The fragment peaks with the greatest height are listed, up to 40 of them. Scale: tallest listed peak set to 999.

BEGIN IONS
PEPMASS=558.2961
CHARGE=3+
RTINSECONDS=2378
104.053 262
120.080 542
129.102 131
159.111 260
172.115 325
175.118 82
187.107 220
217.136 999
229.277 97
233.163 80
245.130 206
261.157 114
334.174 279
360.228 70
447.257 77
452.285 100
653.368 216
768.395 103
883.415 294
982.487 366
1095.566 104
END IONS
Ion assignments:
- imm. M, 104.053
- imm. F, 120.080
- internal-SV-CO, 159.111
- y1, 175.118
- internal-SV, 187.107
- a2, 217.136
- internal-FL-CO, 233.163
- b2, 245.130
- internal-FL, 261.157
- internal-SVF, 334.174
- internal-VFL, 360.228
- internal-ISVF, 447.257
- y5, 653.368
- y6, 768.395
- y7, 883.415
- y8, 982.487
- y9, 1095.566
Possible sequences:
1) MISVFLVDDHELVR: 99%
Chemical formula: C75H121N19O22S | Precursor error: +0.6 ppm | Intensity explained: 87% | Backbone bonds with an ion: 7 of 13 | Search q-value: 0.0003 | Protein's organism: Vibrio cholerae | Observed mass: 1671.866 Da

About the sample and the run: The sample derives from Vibrio cholerae O1 biovar El Tor str. N16961. Sample details: material: cell lysate immunoprecipitate; genotype: wild type with empty vector control; treatment: anti-FLAG pull-down; medium: LB; time: mid-log phase. Proteolysis: trypsin. Data were collected with HCD fragmentation on Q Exactive Plus.